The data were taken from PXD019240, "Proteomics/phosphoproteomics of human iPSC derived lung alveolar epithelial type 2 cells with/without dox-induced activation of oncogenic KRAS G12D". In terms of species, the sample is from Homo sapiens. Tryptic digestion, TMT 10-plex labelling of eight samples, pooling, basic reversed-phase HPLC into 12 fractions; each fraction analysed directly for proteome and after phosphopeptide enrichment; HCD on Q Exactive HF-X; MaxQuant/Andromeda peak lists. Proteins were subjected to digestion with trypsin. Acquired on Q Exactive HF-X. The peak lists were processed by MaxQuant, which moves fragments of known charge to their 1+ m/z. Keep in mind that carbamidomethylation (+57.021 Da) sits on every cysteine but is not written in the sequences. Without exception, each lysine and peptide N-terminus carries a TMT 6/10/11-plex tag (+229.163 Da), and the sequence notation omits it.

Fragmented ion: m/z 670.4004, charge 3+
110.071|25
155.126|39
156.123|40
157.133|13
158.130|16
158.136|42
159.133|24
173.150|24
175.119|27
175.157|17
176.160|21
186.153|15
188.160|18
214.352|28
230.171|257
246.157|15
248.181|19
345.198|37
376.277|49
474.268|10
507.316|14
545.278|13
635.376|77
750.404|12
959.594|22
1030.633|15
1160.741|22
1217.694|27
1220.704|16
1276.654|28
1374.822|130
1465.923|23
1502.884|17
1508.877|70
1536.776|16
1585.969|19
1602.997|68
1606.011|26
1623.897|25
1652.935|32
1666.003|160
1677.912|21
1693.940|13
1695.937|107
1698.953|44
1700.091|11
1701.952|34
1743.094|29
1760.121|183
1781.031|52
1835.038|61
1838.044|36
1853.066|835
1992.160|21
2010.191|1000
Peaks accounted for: 376.277 (y1 +K) | 507.316 (y2 +M) | 635.376 (y3 +Q) | 750.404 (y4 +D) | 345.198 (b1 +D) | 545.278 (b3 +AE) | 1374.822 (b6 +KKD) | 1502.884 (b7 +Q) | 230.171 (tag ion)
Top candidate: DAEKKDQMK
Reliability: good, 90%
Molecular formula: C76[13C]16H157N17[15N]4O25S
Precursor mass error: -0.2 ppm
Backbone bonds with an ion: 6 of 8
Protein's organism: Homo sapiens
Order not shown by the fragments: A2-E3